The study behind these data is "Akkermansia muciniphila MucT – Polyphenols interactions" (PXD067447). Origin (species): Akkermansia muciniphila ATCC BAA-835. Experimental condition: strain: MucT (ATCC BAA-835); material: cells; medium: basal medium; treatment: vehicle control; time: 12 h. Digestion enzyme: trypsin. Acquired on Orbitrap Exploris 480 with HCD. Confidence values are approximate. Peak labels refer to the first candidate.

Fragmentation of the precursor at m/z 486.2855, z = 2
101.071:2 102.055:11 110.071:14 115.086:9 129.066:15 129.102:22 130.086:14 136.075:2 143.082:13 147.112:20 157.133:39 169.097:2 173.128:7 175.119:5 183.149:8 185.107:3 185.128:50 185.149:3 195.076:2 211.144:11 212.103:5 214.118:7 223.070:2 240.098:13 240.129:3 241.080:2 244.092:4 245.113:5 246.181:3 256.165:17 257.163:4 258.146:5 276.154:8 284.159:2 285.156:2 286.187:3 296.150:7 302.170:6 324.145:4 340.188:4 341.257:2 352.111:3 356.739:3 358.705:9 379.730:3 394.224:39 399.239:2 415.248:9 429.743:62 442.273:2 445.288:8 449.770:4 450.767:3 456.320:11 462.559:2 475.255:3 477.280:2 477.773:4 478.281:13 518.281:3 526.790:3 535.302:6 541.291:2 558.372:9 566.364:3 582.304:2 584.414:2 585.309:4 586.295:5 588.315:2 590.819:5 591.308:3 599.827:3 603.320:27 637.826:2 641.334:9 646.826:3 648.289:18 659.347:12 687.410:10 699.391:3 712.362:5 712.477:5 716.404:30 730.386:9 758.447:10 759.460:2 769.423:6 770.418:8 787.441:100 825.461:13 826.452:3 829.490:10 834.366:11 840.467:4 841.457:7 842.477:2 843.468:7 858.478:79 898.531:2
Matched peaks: 147.112 [y1]; 445.288 [y4]; 558.372 [y5]; 687.410 [y6]; 758.447 [y7]; 379.730 [y7^2]; 829.490 [y8]; 415.248 [y8^2]; 450.767 [y9^2]; 143.082 [b2]; 214.118 [b3]; 285.156 [b4]; 825.461 [b9]; 129.102 [y1-H2O]; 130.086 [y1-NH3]; 286.187 [y2-NH3]; 115.086 [a2]; 257.163 [a4]; 477.280 [parent-H2O^2]; 477.773 [parent-NH3^2]; 102.055 [Imm-E]
Potential peptides:
- AAAAELAARK, 90%
Monoisotopic mass: 970.5560 Da
Precursor mass error: +0.5 ppm
Backbone bonds with an ion: 7 of 9
Protein's organism: Akkermansia muciniphila
Residues the ladder does not order: A7-R9
Likely also present: IAALQRGDK (2+, m/z 486.29): 185.128 [b2]; 256.165 [b3]; 603.320 [y5]; 716.404 [y6]; 787.441 [y7]; 858.478 [y8]